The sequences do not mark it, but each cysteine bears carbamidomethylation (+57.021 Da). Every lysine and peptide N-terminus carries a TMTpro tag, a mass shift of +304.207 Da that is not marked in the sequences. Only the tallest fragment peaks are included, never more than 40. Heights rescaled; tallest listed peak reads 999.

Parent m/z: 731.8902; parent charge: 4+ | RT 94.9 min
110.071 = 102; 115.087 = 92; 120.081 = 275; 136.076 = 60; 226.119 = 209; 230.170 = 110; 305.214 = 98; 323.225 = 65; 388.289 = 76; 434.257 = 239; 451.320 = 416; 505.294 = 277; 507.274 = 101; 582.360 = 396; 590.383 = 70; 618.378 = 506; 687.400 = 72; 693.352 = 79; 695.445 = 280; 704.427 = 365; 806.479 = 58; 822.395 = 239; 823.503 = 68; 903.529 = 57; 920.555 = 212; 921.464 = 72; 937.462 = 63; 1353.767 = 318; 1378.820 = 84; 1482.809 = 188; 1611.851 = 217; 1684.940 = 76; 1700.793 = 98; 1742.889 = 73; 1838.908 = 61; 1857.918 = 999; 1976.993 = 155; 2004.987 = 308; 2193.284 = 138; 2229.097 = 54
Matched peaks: 120.081: F immonium | 226.119: int. PQ | 305.214: tag ion | 451.320: y1 | 507.274: b2 | 582.360: y2 | 693.352: b3 | 695.445: y3 | 806.479: y4-NH3 | 822.395: b4 | 823.503: y4 | 903.529: y5-NH3 | 920.555: y5 | 921.464: b5 | 1353.767: b6 | 1482.809: b7 | 1611.851: b8 | 1742.889: b9 | 1857.918: b10 | 1976.993: a11 | 2004.987: b11
Likeliest peptide: SDWEVKEEMDFPQLMK
Chance of being right: 0.99
Runners-up: none in contention
Formula: C113[13C]21H209N23[15N]6O38S2 | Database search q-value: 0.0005

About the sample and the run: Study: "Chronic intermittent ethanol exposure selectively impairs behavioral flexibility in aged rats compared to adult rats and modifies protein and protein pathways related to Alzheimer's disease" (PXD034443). Origin (species): Rattus norvegicus. Sample details: material: hippocampus; time: young adult (8 weeks old at start); tmt mix: ethanol gavage and water gavage rats; fraction: 1. The proteins had been digested by trypsin. The spectra were recorded on Q Exactive HF.